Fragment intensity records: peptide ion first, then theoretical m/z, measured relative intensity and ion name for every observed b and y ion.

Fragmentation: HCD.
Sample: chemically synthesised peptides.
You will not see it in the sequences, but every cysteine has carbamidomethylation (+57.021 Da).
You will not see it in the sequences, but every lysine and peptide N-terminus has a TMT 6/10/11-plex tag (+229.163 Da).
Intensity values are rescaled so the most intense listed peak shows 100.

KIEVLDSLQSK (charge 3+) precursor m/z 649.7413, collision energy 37
232.158 2 y2++
294.218 8 b1++
296.187 1 y3++
350.760 7 b2++
376.276 20 y1
415.281 73 b3++
463.308 46 y2
464.815 36 b4++
521.357 22 b5++
578.871 100 b6++
587.428 8 b1
591.366 41 y3
622.387 45 b7++
678.929 11 b8++
700.512 3 b2
704.450 11 y4
742.958 10 b9++
786.474 2 b10++
791.482 30 y5
829.555 11 b3
906.509 22 y6
928.623 8 b4
1019.593 12 y7
1041.707 4 b5
1118.662 5 y8
1156.734 10 b6
1243.766 7 b7
1247.704 3 y9
1356.850 3 b8
1360.788 4 y10
1484.909 2 b9

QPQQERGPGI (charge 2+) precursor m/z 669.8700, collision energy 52
132.102 2 y1
189.123 4 y2
286.176 29 y3
343.198 10 y4
358.229 100 b1
455.282 5 b2
499.299 10 y5
583.340 16 b3
628.341 2 y6
711.399 4 b4
756.400 1 y7
840.441 2 b5
884.458 2 y8
981.511 5 y9

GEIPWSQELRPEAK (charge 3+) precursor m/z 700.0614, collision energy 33
287.192 6 b1
337.208 5 y4++
376.276 18 y1
416.234 57 b2
447.313 26 y2
471.800 84 y6++
529.318 78 b3
576.355 4 y3
643.867 5 y9++
673.408 86 y4
713.388 26 b10++
785.433 100 y11++
812.450 33 b5
826.436 23 b12++
841.975 23 y12++
899.482 7 b6
906.496 6 y13++
1027.541 5 b7
1156.584 23 b8
1569.859 5 y11